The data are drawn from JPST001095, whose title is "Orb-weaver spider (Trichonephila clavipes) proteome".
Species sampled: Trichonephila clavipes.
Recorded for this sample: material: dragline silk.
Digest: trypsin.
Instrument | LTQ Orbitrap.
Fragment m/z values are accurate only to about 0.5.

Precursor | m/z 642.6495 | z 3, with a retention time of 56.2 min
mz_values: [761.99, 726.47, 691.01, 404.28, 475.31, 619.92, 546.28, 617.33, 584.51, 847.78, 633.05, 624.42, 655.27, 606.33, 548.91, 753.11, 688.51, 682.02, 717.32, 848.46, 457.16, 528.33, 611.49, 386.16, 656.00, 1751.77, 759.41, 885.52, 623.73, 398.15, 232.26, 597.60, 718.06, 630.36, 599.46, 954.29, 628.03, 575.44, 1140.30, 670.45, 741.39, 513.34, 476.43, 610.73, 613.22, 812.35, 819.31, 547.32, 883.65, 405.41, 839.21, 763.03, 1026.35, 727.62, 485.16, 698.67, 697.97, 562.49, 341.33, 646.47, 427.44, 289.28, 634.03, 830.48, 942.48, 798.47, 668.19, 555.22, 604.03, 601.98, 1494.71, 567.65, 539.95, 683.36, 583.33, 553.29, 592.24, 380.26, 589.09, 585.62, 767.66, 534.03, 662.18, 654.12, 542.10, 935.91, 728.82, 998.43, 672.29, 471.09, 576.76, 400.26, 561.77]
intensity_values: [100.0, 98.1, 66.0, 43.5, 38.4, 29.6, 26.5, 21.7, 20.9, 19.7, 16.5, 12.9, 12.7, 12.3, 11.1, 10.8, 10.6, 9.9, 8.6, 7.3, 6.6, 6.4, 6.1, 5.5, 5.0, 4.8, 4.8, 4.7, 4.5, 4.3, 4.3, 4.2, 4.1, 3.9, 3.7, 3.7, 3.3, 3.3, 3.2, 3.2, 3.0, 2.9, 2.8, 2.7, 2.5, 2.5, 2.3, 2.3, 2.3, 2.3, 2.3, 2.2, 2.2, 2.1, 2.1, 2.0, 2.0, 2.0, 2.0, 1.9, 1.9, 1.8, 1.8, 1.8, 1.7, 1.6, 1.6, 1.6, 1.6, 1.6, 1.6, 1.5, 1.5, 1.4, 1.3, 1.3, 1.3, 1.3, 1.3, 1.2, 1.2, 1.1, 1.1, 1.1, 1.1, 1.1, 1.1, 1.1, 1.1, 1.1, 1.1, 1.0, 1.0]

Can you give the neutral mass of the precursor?
1924.927 Da = 3 × (m/z − 1.00728).

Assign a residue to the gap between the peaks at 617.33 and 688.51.
The distance between the peaks is 71.18, which fits the residue mass of alanine (A), 71.04.

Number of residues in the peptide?
Peptide length = 24 residues.

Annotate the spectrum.
232.26 y2 +GR, 404.28 y4 +DG, 475.31 y5 +A, 546.28 y6 +A, 617.33 y7 +A, 688.51 y8 +A, 759.41 y9 +A, 812.35 b10, 584.51 b15 2+, 619.92 b16 2+ +A, 655.27 b17 2+ +A, 691.01 b18 2+ +A, 726.47 b19 2+ +A, 761.99 b20 2+ +A, 1751.77 b23 +DGG, 386.16 y4-H2O, 457.16 y5-H2O, 528.33 y6-H2O, 599.46 y7-H2O, 741.39 y9-H2O, 575.44 b15-H2O 2+, 682.02 b18-H2O 2+, 717.32 b19-H2O 2+, 753.11 b20-H2O 2+, 548.91 b14 2+ or y14-H2O 2+, 847.78 b22 2+ or y22-H2O 2+, 405.41 y4 M+1, 476.43 y5 M+1, 547.32 y6 M+1

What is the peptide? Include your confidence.
GRGPGGESGGAAAAAAAAAADGGR
Conf.: secure, 99%

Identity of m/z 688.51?
What appears at m/z 688.51 is y8, namely the last 8 residues (AAAADGGR), charge 1+.

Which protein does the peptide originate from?
Major ampullate spidroin 3B variant 2 (MaSp3B2, A0A8X7BMF5), residues 1694 to 1717.

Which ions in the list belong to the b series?
b10, b15, b16, b17, b18, b19, b20 and b23.